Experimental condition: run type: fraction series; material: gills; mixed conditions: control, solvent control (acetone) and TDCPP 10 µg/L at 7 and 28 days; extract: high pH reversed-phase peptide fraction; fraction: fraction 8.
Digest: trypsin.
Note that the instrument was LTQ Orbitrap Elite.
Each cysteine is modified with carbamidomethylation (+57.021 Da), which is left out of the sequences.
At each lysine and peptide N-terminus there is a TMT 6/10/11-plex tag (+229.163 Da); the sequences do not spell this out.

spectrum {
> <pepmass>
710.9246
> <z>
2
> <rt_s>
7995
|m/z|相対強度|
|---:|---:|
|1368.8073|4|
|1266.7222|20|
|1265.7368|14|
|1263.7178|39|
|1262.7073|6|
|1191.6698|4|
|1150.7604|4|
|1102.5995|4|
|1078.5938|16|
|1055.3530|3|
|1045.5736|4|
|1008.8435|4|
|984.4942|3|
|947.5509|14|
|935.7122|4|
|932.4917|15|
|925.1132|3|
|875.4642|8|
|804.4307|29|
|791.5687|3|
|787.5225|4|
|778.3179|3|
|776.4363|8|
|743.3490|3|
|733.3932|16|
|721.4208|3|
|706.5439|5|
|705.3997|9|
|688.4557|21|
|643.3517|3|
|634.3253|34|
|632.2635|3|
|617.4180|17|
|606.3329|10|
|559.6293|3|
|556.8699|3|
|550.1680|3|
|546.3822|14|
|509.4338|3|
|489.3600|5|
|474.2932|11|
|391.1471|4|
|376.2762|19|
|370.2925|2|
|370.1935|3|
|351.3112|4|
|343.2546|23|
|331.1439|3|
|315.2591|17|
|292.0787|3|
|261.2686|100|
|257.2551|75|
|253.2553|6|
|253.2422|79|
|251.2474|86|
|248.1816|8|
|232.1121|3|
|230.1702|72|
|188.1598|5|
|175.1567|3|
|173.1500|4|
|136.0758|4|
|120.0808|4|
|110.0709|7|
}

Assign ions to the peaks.
| m/z | ion |
|---|---|
| 230.17 | intact tag |
| 315.26 | a_1 |
| 331.14 | int CVA |
| 343.25 | b_1 |
| 376.28 | y_1 |
| 391.15 | int MCV |
| 474.29 | b_2 |
| 489.36 | y_2 |
| 546.38 | y_3 |
| 606.33 | a_3 |
| 617.42 | y_4 |
| 634.33 | b_3 |
| 688.46 | y_5 |
| 705.40 | a_4 |
| 733.39 | b_4 |
| 776.44 | a_5 |
| 787.52 | y_6 |
| 804.43 | b_5 |
| 875.46 | b_6 |
| 932.49 | b_7 |
| 947.55 | y_7 |
| 1045.57 | b_8 |
| 1078.59 | y_8 |

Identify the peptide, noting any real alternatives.
IMCVAAGIK
Confidence: 0.99
Runners-up: none found

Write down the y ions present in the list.
y1, y2, y3, y4, y5, y6, y7 and y8.

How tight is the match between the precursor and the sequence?
Theoretical m/z = 710.9247, thus error = -0.1 ppm.

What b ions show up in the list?
b1, b2, b3, b4, b5, b6, b7 and b8.

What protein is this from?
Prostaglandin-H2 D-isomerase / glutathione transferase (MGAL_10B019345, A0A8B6GEG5), residues 20 to 28.